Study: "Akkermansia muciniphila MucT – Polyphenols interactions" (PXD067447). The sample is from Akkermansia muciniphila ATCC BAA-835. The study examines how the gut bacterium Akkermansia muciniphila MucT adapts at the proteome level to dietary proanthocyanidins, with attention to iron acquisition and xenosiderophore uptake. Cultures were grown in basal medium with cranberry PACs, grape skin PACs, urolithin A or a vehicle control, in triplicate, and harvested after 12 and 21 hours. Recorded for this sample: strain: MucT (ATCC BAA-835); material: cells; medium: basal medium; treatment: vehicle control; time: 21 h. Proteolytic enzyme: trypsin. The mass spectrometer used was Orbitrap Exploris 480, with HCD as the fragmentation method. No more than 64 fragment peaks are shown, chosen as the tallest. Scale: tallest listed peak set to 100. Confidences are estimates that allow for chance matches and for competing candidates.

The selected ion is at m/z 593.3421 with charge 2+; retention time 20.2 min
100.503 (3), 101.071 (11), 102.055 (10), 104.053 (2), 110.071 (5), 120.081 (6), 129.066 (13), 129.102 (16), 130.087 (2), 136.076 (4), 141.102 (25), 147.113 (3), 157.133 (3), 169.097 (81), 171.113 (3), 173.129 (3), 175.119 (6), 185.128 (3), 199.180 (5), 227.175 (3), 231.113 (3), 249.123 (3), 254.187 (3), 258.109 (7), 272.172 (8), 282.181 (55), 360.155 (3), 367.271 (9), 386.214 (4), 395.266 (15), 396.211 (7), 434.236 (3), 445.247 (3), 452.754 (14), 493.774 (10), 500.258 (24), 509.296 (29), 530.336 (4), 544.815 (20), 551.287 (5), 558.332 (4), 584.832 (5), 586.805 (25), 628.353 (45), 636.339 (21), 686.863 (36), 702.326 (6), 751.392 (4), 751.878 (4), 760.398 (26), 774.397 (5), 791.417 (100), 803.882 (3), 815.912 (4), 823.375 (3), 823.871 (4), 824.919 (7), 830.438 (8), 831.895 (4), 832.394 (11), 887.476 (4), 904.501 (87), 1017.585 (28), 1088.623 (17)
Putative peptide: PAILYKNNPR [0.99]
Mods: none
Molecular formula: C54H88N16O14
Precursor error: +2.6 ppm
Neutral mass: 1184.670 Da
Cleavage: one end was not made by the enzyme
Order taken from the database: none
Interpreted peaks: imm. Y 136.076, a2 141.102, internal AI-CO 157.133, b2 169.097, y1 175.119, internal AI 185.128, internal IL-CO 199.180, internal IL 227.175, a3 254.187, y2 272.172, b3 282.181, a4 367.271, y3 386.214, b4 395.266, y6^2 396.211, y7^2 452.754, y4 500.258, y8^2 509.296, a5 530.336, y9^2 544.815, b5 558.332, parent-NH3^2 584.832, y5 628.353, y6-NH3 774.397, y6 791.417, y7-NH3 887.476, y7 904.501, y8 1017.585, y9 1088.623